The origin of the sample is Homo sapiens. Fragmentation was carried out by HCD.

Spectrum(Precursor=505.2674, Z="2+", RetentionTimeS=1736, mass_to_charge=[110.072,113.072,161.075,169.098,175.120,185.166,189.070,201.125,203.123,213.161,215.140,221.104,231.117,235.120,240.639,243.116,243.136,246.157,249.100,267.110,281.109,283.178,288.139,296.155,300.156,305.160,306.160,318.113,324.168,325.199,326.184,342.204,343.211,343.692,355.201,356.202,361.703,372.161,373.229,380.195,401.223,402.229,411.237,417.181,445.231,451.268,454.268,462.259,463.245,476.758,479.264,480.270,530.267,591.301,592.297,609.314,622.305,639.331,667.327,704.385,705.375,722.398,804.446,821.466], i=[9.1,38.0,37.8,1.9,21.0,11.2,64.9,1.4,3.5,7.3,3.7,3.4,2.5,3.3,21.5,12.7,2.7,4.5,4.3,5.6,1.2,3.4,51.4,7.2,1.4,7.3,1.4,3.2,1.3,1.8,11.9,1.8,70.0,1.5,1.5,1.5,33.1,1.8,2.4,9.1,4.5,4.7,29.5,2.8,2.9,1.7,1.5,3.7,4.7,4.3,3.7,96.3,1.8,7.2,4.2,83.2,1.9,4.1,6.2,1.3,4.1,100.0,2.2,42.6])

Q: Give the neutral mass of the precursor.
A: Mass (neutral) 1008.520 Da, computed as (m/z − 1.00728) × 2.

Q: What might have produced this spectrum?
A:
1) GMVLEHPAR (near certain)

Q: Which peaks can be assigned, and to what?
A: 110.072 is Imm-H | 161.075 is a2 | 169.098 is internal PA | 175.120 is y1 | 185.166 is internal VL-CO | 189.070 is b2 | 203.123 is internal MV-CO | 213.161 is internal VL | 215.140 is internal LE-CO | 231.117 is internal MV | 235.120 is internal HP | 240.639 is y4^2+ | 243.136 is internal LE | 246.157 is y2 | 249.100 is internal EH-H2O | 267.110 is internal EH | 288.139 is b3 | 296.155 is y5-H2O^2+ | 305.160 is y5^2+ | 306.160 is internal HPA | 325.199 is y3-H2O | 326.184 is y3-NH3 | 342.204 is internal VLE | 343.211 is y3 | 361.703 is y6^2+ | 373.229 is a4 | 380.195 is internal LEH | 401.223 is b4 | 402.229 is y7-H2O^2+ | 411.237 is y7^2+ | 462.259 is y4-H2O | 463.245 is y4-NH3 | 476.758 is y8^2+ | 479.264 is internal VLEH | 480.270 is y4 | 530.267 is b5 | 591.301 is y5-H2O | 609.314 is y5 | 639.331 is a6 | 667.327 is b6 | 704.385 is y6-H2O | 705.375 is y6-NH3 | 722.398 is y6 | 804.446 is y7-NH3 | 821.466 is y7